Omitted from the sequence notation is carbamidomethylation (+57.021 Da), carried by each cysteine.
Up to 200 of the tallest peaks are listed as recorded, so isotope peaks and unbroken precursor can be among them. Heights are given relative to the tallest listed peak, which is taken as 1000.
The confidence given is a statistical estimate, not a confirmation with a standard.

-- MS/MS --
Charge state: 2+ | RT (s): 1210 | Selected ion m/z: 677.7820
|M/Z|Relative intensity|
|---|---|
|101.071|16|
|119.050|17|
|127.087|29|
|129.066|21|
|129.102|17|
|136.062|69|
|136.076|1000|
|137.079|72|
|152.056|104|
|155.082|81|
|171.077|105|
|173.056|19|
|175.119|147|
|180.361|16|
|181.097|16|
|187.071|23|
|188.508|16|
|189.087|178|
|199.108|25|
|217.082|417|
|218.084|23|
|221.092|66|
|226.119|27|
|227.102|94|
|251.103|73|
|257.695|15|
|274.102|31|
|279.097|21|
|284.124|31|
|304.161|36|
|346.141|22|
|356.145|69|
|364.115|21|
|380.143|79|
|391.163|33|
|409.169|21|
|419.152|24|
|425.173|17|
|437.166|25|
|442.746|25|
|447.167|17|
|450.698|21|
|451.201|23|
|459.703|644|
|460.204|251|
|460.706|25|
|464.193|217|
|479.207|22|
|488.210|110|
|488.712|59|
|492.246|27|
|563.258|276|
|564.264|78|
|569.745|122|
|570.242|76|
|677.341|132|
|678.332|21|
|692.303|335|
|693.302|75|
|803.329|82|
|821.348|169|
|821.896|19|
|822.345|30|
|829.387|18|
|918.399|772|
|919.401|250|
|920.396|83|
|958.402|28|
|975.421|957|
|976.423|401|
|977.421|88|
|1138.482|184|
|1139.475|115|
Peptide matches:
#1 TDYGPEEVCER: confident, 99%
Elemental formula: C55H83N15O23S | Backbone bonds with an ion: 9 of 10 | Protein: TSC22 domain family protein 2 (TSC22D2, O75157) | Measured neutral mass: 1353.549 Da | Order not shown by the fragments: T1-D2
Annotated peaks: 175.119 y1, 304.161 y2, 464.193 y3, 563.258 y4, 692.303 y5, 821.348 y6, 918.399 y7, 459.703 y7++, 975.421 y8, 488.210 y8++, 1138.482 y9, 569.745 y9++, 217.082 b2, 380.143 b3, 437.166 b4, 447.167 y3-NH3, 803.329 y6-H2O, 450.698 y7-H2O++, 958.402 y8-NH3, 479.207 y8-H2O++, 419.152 b4-H2O, 189.087 a2, 409.169 a4, 127.087 internal GP-CO, 155.082 internal GP, 199.108 internal PE-CO, 221.092 internal YG, 227.102 internal PE, 251.103 internal DY-CO, 279.097 internal DY, 284.124 internal GPE, 356.145 internal PEE, 136.076 Imm-Y, 137.079 Imm-Y isotope, 218.084 b2 isotope, 451.201 y7-H2O++ isotope, 460.204 y7++ isotope, 460.706 y7++ 2nd isotope, 488.712 y8++ isotope, 564.264 y4 isotope, 570.242 y9++ isotope, 693.302 y5 isotope, 822.345 y6 isotope, 919.401 y7 isotope, 920.396 y7 2nd isotope, 976.423 y8 isotope, 977.421 y8 2nd isotope, 1139.475 y9 isotope

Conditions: This one is from Homo sapiens. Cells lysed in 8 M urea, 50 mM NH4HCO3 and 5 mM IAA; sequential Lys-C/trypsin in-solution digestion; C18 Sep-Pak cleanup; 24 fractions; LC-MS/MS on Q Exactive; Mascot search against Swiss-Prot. Sample details: run type: fraction series; strain: Hep3B; material: cells; health: hepatocellular carcinoma; method: Q Exactive, data-dependent LC-MS/MS; fraction: fraction 12. The technique used to fragment the peptides was HCD.